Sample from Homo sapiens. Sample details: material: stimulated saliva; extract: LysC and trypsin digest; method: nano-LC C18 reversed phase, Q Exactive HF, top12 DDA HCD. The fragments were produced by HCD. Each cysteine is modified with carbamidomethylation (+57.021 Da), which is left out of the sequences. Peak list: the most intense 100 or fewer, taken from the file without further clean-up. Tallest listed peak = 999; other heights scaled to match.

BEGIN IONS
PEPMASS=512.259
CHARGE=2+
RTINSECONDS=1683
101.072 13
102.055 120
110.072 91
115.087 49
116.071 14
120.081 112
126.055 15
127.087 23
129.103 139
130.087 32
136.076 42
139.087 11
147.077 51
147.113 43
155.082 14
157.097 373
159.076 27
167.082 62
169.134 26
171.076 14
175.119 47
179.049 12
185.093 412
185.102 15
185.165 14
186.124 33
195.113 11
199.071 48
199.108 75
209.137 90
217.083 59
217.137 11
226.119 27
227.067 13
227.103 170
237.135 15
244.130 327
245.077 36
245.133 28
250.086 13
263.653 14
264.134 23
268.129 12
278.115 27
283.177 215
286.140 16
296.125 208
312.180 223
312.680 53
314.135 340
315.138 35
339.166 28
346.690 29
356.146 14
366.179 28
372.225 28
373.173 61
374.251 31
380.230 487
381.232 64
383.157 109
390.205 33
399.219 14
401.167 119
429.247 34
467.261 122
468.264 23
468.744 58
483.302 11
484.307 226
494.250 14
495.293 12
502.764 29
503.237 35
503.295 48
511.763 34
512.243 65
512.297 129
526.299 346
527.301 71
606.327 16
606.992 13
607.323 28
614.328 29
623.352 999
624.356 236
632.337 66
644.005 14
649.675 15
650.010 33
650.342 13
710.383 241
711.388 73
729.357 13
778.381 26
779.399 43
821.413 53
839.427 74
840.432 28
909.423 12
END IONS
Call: SPQ[Deamidated]SPPGKPQ (very strong, 99%)
Formula: C44H70N12O16
Matched intensity: 72%
Protein match: Basic salivary proline-rich protein 1 (PRB1, P04280)
Residues: 272-281
Order not fixed by the main ion series: none
What each peak is: {"101.072": "imm. Q", "127.087": "int(PG-CO)", "147.077": "y1", "155.082": "int(PG)", "157.097": "a2", "167.082": "b2-H2O", "185.093": "b2", "186.124": "int(GK)", "195.113": "int(PP)", "199.071": "int(Q[Deamidated]S-H2O)", "217.083": "int(Q[Deamidated]S)", "226.119": "y2-H2O", "227.103": "y2-NH3", "244.130": "y2", "245.133": "y2 iso1", "263.653": "y5++", "283.177": "int(PGK)", "286.140": "a3", "296.125": "b3-H2O", "312.180": "y6++", "312.680": "y6++ iso1", "314.135": "b3", "315.138": "b3 iso1", "339.166": "int(SPPG)", "346.690": "y7-H2O++", "372.225": "y3", "373.173": "a4", "380.230": "int(PPGK)", "381.232": "int(PPGK) iso1", "383.157": "b4-H2O", "401.167": "b4", "429.247": "y4", "468.744": "y9++", "526.299": "y5", "527.301": "y5 iso1", "606.327": "y6-NH3", "623.352": "y6", "624.356": "y6 iso1", "710.383": "y7", "711.388": "y7 iso1", "821.413": "y8-H2O", "839.427": "y8", "840.432": "y8 iso1"}